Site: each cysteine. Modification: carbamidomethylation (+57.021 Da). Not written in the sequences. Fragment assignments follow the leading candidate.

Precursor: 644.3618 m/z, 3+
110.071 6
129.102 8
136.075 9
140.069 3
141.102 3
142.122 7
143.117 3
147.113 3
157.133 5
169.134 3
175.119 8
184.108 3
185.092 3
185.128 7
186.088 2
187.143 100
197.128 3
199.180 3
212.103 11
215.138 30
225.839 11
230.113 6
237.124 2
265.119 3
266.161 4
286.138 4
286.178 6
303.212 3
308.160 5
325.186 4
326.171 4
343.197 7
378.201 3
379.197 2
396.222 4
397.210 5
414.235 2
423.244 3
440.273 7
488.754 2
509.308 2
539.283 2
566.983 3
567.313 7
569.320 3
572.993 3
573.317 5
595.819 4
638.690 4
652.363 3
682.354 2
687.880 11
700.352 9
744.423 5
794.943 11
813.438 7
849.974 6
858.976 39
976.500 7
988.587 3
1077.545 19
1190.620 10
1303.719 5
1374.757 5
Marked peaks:
* 110.071 = Imm-H
* 136.075 = Imm-Y
* 157.133 = IA-CO internal
* 175.119 = y1+
* 185.128 = IA internal
* 187.143 = a2+
* 197.128 = b2-H2O+
* 212.103 = QT-H2O internal
* 215.138 = b2+
* 230.113 = QT internal
* 237.124 = TY-CO internal
* 265.119 = TY internal
* 266.161 = HK internal
* 303.212 = y2+
* 325.186 = b3-H2O+
* 326.171 = b3-NH3+
* 343.197 = b3+
* 378.201 = ITY internal
* 414.235 = QTIA internal
* 423.244 = y3-NH3+
* 440.273 = y3+
* 488.754 = y7++
* 539.283 = y8++
* 569.320 = y4+
* 595.819 = y9++
* 638.690 = prec-NH3+++
* 652.363 = y10++
* 687.880 = y11++
* 700.352 = y5+
* 744.423 = y12++
* 794.943 = y13++
* 813.438 = y6+
* 849.974 = y14-H2O++
* 858.976 = y14++
* 976.500 = y7+
* 1077.545 = y8+
* 1190.620 = y9+
* 1303.719 = y10+
* 1374.757 = y11+
Top candidate: TIQTIALITYLMEHKR
Conf.: very strong
Modified residues: none; Chemical formula: C87H147N23O24S; Theoretical neutral mass: 1930.0710 Da; Mass error: -3.8 ppm; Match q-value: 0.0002; Measured neutral mass: 1930.064 Da; Order not fixed by the main ion series: T1-I2

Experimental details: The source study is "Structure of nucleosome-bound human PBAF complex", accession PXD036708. Sample organism: Homo sapiens. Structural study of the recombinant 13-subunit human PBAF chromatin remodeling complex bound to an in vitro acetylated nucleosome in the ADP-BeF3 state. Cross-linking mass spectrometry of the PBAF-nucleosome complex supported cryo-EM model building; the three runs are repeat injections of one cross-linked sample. Sample conditions: strain: Expi293F; material: purified recombinant PBAF complex bound to acetylated nucleosome; treatment: DSS cross-linking with ADP-BeF3. Digestion of the proteins employed trypsin. The instrument was Q Exactive, and the fragmentation method was HCD.